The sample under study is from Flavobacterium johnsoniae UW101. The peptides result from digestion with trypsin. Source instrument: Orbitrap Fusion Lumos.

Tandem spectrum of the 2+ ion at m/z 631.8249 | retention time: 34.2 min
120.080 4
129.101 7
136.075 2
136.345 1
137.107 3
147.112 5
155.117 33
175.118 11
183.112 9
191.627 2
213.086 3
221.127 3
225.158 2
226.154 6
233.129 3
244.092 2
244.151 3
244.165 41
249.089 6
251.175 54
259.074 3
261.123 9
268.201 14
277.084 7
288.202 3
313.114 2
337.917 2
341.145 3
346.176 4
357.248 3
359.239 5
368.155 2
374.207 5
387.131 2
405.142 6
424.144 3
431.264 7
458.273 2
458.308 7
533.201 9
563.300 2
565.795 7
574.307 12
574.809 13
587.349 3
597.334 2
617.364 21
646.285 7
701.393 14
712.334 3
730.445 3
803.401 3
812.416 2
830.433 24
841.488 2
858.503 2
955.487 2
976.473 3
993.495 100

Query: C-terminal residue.
K (lysine).

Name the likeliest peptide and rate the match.
M[Oxidation]EQQIPYIPK
Probability correct: 99%

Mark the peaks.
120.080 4 n/a
129.101 7 y1-H2O+
136.075 2 immonium Y
136.345 1 n/a
137.107 3 n/a
147.112 5 y1+
155.117 33 n/a
175.118 11 n/a
183.112 9 n/a
191.627 2 n/a
213.086 3 b2-CH4SO+
221.127 3 n/a
225.158 2 n/a
226.154 6 y2-H2O+
233.129 3 n/a
244.092 2 n/a
244.151 3 n/a
244.165 41 y2+
249.089 6 a2+
251.175 54 n/a
259.074 3 b2-H2O+
261.123 9 n/a
268.201 14 n/a
277.084 7 b2+
288.202 3 n/a
313.114 2 n/a
337.917 2 n/a
341.145 3 b3-CH4SO+
346.176 4 n/a
357.248 3 y3+
359.239 5 n/a
368.155 2 n/a
374.207 5 internal IPY
387.131 2 b3-H2O+
405.142 6 b3+
424.144 3 n/a
431.264 7 n/a
458.273 2 n/a
458.308 7 n/a
533.201 9 b4+
563.300 2 n/a
565.795 7 n/a
574.307 12 n/a
574.809 13 n/a
587.349 3 n/a
597.334 2 n/a
617.364 21 y5+
646.285 7 b5+
701.393 14 n/a
712.334 3 n/a
730.445 3 y6+
803.401 3 n/a
812.416 2 n/a
830.433 24 n/a
841.488 2 n/a
858.503 2 y7+
955.487 2 b8-CH4SO+
976.473 3 n/a
993.495 100 n/a

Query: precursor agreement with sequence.
Theoretical m/z 631.8261; mass error -1.9 ppm.

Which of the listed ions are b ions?
b2, b3, b4 and b5.

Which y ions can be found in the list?
y1, y2, y3, y5, y6 and y7.